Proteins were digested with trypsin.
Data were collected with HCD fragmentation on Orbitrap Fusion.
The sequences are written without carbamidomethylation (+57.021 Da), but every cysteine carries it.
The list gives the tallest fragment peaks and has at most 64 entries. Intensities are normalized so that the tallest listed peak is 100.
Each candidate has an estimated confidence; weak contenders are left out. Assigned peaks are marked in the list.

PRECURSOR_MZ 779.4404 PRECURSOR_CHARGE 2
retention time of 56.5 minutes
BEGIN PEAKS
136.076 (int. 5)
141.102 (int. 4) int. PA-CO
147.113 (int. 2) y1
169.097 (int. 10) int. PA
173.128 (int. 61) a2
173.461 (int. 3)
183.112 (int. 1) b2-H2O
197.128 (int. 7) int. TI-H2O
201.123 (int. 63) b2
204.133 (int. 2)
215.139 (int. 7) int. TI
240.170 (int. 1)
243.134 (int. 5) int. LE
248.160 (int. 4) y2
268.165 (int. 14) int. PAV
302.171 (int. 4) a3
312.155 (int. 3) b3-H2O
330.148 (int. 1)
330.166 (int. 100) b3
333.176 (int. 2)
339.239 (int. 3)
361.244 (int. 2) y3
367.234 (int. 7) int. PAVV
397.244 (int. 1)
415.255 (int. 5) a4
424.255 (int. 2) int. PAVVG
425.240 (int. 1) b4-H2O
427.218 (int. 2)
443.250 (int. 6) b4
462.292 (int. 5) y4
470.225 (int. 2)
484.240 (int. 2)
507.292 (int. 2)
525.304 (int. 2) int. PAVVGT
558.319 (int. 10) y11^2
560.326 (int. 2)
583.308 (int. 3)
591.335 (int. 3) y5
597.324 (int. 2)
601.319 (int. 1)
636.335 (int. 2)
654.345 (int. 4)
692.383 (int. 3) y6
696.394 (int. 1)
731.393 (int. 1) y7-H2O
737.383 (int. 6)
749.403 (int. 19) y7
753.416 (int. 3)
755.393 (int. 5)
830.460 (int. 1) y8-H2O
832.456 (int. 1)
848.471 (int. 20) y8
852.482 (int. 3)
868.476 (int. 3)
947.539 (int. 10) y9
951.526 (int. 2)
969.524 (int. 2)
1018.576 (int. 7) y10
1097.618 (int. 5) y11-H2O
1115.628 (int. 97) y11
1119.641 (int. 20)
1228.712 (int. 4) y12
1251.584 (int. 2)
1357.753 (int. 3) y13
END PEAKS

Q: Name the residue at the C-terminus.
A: Lysine (K).

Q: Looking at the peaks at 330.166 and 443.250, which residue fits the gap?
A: The gap equals 113.084 and corresponds to leucine or isoleucine (L/I), which has a residue mass of 113.084.

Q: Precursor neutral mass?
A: Evaluating 2 × (m/z − 1.00728) gives 1556.866 Da.

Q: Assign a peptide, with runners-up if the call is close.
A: SLEIPAVVGTETITK
Est. probability: 99%

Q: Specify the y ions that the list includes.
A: y1, y2, y3, y4, y5, y6, y7, y8, y9, y10, y11, y12 and y13.